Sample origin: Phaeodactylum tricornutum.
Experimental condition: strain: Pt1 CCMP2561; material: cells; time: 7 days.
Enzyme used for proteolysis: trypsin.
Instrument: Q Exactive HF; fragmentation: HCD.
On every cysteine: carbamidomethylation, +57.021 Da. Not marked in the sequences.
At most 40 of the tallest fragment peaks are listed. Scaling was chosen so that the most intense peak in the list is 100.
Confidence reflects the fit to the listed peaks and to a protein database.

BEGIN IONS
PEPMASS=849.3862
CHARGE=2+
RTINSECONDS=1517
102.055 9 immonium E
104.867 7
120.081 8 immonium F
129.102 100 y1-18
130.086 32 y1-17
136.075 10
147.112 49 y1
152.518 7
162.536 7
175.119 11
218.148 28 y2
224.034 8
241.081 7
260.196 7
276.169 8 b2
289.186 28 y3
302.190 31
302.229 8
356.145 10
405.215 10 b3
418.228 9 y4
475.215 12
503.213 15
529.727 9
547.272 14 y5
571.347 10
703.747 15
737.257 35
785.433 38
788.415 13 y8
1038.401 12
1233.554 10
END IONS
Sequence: KFECESEGAIEEAAK
Confidence in the match: 99%
Modifications: only the fixed ones | Calculated monoisotopic mass: 1696.7614 Da | Explained intensity: 53% | Bond coverage: 8 of 14 | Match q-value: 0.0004